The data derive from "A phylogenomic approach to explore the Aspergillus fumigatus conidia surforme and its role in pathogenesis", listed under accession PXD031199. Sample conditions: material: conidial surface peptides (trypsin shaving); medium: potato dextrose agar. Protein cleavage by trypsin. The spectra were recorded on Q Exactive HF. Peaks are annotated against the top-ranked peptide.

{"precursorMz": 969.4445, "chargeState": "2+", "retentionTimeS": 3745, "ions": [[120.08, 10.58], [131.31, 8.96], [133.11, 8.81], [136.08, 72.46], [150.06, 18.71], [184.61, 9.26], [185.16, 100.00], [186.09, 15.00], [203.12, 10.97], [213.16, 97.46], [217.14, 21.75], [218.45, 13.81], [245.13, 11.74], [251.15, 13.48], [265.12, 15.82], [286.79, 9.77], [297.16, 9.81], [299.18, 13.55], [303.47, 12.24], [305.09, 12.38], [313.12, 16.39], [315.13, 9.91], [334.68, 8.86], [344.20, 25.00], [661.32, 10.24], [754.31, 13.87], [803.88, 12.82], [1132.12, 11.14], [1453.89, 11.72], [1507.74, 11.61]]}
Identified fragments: 150.06 is y1 +M, 313.12 is y2 +Y, 213.16 is b2 +LV, 344.20 is b3 +M, 185.16 is a2, 186.09 is internal GQ, 217.14 is internal ML-CO, 245.13 is internal ML, 251.15 is internal HL, 315.13 is internal GQE, 136.08 is imm. Y
Putative peptide: LVMLSDWDHLTGQEYM (prob. 65%)
Measured neutral mass: 1936.874 Da